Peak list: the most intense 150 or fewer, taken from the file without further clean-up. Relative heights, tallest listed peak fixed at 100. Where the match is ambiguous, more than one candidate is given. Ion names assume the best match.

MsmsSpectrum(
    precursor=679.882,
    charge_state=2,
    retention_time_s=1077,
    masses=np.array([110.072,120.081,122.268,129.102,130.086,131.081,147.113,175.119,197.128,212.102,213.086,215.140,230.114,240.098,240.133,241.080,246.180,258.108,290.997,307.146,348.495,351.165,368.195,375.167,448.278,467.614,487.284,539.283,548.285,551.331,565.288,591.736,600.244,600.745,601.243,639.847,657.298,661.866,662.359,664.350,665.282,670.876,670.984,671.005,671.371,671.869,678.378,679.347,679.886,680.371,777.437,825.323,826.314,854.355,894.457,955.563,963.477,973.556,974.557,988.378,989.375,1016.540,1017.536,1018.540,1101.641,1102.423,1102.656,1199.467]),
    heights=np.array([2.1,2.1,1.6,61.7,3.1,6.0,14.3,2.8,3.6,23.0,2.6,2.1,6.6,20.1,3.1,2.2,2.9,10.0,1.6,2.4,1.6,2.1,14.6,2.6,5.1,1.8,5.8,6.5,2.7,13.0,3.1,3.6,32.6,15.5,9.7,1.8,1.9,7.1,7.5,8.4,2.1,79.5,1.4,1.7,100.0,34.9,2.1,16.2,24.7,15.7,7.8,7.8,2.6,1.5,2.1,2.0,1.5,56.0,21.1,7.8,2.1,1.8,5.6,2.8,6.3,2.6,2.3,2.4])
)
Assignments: y1-H2O 129.10, y1-NH3 130.09, y1 147.11, int PV 197.13, a2 230.11, b2-H2O 240.10, b2-NH3 241.08, y2 246.18, b2 258.11, b3-H2O 368.20, y4 448.28, y9²⁺ 487.28, b10-H2O²⁺ 548.29, y10²⁺ 551.33, b5-NH3 565.29, y6 664.35, prec-H2O²⁺ 670.88, prec-NH3²⁺ 671.37, prec-NH3²⁺+i 671.87, y7 777.44, b8-NH3 894.46, y9-H2O 955.56, y9 973.56, y9+i 974.56, y10 1101.64
Likeliest peptide: QEKPVLSETTVK (99%)
Theoretical neutral mass: 1357.7453 Da; Matched intensity: 66%; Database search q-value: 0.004; From protein: Ankyrin-2 (PSYICH_LOCUS9290, A0A9P0CU19); Species: Psylliodes chrysocephalus; Observed mass: 1357.749 Da; Order not shown by the fragments: Q1-E2, P4-V5, S7-E8

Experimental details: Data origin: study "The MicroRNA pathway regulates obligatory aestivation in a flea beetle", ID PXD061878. Origin (species): Psylliodes chrysocephalus. Sample details: material: whole body, adult females (pool of 4). The protein sample was treated with trypsin for digestion. Acquisition details: instrument Q Exactive, fragmentation HCD.